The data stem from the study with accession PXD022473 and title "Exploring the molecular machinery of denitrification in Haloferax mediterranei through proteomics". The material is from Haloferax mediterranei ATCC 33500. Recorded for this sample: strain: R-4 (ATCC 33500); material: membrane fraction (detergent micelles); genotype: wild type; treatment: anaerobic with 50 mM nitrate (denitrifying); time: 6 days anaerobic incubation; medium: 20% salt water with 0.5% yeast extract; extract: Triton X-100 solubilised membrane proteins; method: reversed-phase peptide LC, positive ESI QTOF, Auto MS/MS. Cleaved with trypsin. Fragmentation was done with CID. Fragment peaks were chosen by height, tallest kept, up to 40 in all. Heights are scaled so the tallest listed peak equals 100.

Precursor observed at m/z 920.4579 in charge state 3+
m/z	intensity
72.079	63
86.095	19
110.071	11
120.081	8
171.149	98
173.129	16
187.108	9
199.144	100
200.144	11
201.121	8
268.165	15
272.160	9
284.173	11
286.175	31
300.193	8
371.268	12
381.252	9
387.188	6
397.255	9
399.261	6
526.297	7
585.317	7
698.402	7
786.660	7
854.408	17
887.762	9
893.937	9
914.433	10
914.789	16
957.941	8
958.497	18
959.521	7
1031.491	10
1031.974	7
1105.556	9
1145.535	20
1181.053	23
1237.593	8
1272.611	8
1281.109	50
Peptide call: VVSLADIFEHVEGEEFGDFIELHK
Match probability: 99%
Not ruled out: none
Modifications: none | Share of listed intensity explained: 90% | Bond coverage: 12 of 23 | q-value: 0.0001 | From protein: Uncharacterized protein (HFX_2807, I3R8C0) | Protein positions: 57-80 | Organism: Haloferax mediterranei | Neutral mass: 2758.352 Da
Peak labels: 72.08: V immonium | 86.10: L/I immonium | 110.07: H immonium | 120.08: F immonium | 171.15: a2 | 173.13: int. SL-CO | 187.11: int. VS | 199.14: b2 | 201.12: int. SL | 268.17: b3-H2O | 272.16: int. SLA | 284.17: y2 | 286.18: b3 | 300.19: int. VSL | 381.25: b4-H2O | 387.19: int. SLAD | 397.26: y3 | 399.26: b4 | 526.30: y4 | 585.32: b6 | 698.40: b7 | 854.41: y22^3 | 914.79: prec-NH3^3 | 957.94: y16^2 | 958.50: y8 | 1031.49: y17^2 | 1105.56: y9 | 1145.54: y19^2 | 1181.05: y20^2 | 1237.59: y21^2 | 1272.61: y22-NH3^2 | 1281.11: y22^2